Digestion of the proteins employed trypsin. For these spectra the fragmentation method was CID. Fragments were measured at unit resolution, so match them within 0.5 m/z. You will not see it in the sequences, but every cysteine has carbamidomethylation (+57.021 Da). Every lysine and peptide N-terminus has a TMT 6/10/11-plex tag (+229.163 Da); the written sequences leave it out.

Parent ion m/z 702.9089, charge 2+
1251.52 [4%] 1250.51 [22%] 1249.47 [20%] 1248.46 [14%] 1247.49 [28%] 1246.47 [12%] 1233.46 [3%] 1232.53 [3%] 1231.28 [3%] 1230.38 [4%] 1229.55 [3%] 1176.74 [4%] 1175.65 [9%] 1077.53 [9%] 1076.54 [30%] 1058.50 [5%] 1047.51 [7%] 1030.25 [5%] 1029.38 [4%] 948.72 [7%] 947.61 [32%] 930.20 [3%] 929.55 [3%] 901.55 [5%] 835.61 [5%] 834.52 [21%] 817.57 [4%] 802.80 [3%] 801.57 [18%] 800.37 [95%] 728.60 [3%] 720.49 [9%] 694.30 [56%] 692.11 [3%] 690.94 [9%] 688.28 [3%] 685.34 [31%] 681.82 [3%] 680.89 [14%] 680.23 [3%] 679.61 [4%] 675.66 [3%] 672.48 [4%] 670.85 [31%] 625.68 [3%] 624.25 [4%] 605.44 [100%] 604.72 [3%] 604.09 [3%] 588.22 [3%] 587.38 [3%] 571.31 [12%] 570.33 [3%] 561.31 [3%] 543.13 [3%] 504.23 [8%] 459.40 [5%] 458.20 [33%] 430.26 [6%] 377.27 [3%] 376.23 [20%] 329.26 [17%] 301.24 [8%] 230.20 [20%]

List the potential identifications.
VELNDTQK (almost certain)

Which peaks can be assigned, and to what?
| m/z | ion |
|---|---|
| 301.24 | a1 |
| 329.26 | b1 |
| 376.23 | y1 |
| 377.27 | y1 isotope |
| 430.26 | a2 |
| 458.20 | b2 |
| 459.40 | b2 isotope |
| 504.23 | y2 |
| 571.31 | b3 |
| 587.38 | y3-H2O |
| 588.22 | y3-NH3 |
| 605.44 | y3 |
| 685.34 | b4 |
| 694.30 | precursor-H2O++ |
| 720.49 | y4 |
| 800.37 | b5 |
| 834.52 | y5 |
| 835.61 | y5 isotope |
| 901.55 | b6 |
| 929.55 | y6-H2O |
| 947.61 | y6 |
| 948.72 | y6 isotope |
| 1029.38 | b7 |
| 1058.50 | y7-H2O |
| 1076.54 | y7 |
| 1077.53 | y7 isotope |